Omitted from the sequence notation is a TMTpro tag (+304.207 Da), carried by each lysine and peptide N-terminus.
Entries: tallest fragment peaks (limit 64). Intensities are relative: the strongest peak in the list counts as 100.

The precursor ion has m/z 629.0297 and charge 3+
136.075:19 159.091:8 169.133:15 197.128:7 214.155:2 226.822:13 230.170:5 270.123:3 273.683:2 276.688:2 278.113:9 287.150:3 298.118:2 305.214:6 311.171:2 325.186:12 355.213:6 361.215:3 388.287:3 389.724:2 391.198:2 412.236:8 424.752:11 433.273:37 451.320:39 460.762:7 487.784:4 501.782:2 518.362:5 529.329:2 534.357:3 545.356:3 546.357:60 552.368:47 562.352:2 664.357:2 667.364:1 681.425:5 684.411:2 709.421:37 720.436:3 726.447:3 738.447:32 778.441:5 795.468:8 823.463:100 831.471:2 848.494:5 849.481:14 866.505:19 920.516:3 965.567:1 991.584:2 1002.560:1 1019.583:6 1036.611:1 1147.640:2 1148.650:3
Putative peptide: QLYNPVQWTK
Reliability: 0.99
PTMs: only the fixed ones; Molecular formula: C76[13C]14H139N17[15N]4O22; Monoisotopic mass: 1884.0755 Da; Backbone bonds with an ion: 9 of 9; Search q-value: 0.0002
Peak assignments:
136.075 19 Y immonium
159.091 8 W immonium
169.133 15 int(PV-CO)
197.128 7 int(PV)
214.155 2 ?
226.822 13 ?
230.170 5 ?
270.123 3 ?
273.683 2 ?
276.688 2 y(2)++
278.113 9 int(YN)
287.150 3 ?
298.118 2 ?
305.214 6 tag ion
311.171 2 int(NPV)
325.186 12 int(PVQ)
355.213 6 ?
361.215 3 y(3)-NH3++
388.287 3 ?
389.724 2 ?
391.198 2 int(LYN)
412.236 8 ?
424.752 11 y(4)-H2O++
433.273 37 b(1)
451.320 39 y(1)
460.762 7 ?
487.784 4 ?
501.782 2 ?
518.362 5 a(2)
529.329 2 b(2)-NH3
534.357 3 y(2)-H2O
545.356 3 ?
546.357 60 b(2)
552.368 47 y(2)
562.352 2 ?
664.357 2 ?
667.364 1 ?
681.425 5 a(3)
684.411 2 ?
709.421 37 b(3)
720.436 3 y(3)-H2O
726.447 3 ?
738.447 32 y(3)
778.441 5 ?
795.468 8 a(4)
823.463 100 b(4)
831.471 2 ?
848.494 5 y(4)-H2O
849.481 14 y(4)-NH3
866.505 19 y(4)
920.516 3 b(5)
965.567 1 y(5)
991.584 2 a(6)
1002.560 1 b(6)-NH3
1019.583 6 b(6)
1036.611 1 ?
1147.640 2 b(7)
1148.650 3 b(7) iso1

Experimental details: The digestion used trypsin. Spectra from Orbitrap Fusion Lumos.